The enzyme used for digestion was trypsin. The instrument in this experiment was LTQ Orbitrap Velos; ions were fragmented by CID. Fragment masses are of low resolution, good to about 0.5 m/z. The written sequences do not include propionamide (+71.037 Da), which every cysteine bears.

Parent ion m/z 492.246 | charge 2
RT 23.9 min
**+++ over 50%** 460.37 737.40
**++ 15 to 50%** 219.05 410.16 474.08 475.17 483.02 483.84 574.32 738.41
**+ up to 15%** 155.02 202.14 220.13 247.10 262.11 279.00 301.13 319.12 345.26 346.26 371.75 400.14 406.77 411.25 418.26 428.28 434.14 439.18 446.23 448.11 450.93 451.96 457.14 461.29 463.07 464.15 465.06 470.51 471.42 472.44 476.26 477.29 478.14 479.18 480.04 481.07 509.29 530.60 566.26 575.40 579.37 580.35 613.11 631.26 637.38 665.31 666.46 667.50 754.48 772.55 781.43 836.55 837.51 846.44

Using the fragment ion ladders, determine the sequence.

The neutral mass calculated from the precursor m/z 492.246 and charge 2+ is 982.477 Da.

Beginning at water plus a proton (19.018), read the y ions from the C-terminus:
y2 262.11: +243.09 = tentatively D + K/Q, or E + N, or G + W, or R + S, order unknown
y3 319.12: +57.01 = G
y4 418.26: +99.14 = V
y5 475.17: +56.91 = G
y6 574.32: +99.15 = V
y7 737.40: +163.08 = Y
Spacing between the final y ion and MH+: 246.08 = tentatively D + M, or F + V, or M(+15.99) + V, order unknown

b-ion series, N-terminus onward, starting at 1.007 (a proton):
b2 247.10: +246.09 = tentatively D + M, or F + V, or M(+15.99) + V, order unknown
b3 410.16: +163.06 = Y
b4 509.29: +99.13 = V
b5 566.26: +56.97 = G
b6 665.31: +99.05 = V
b8 837.51: +172.20 = tentatively A + T, or D + G, order unknown
Gap between the last b ion and the whole peptide (MH+, less water): 127.96 = K/Q

Joining the ladders at b 837.51 and y 262.11: 115.13 = D

What the steps support is <gap 246.09>YVGVGD(K/Q); they leave the rest open.

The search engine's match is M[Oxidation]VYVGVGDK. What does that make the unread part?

Gap 246.09 -> M[Oxidation]V (246.104)
Whole peptide: calculated 982.479 Da, measured 982.477.

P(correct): 99%
Fragment annotation: 219.05 = a2; 247.10 = b2; 262.11 = y2; 301.13 = y3-H2O; 319.12 = y3; 400.14 = y4-H2O; 410.16 = b3; 411.25 = b3 M+1; 418.26 = y4; 457.14 = y5-H2O; 475.17 = y5; 476.26 = y5 M+1; 483.02 = p-H2O++; 509.29 = b4; 566.26 = b5; 574.32 = y6; 575.40 = y6 M+1; 665.31 = b6; 666.46 = b6 M+1; 737.40 = y7; 738.41 = y7 M+1; 837.51 = b8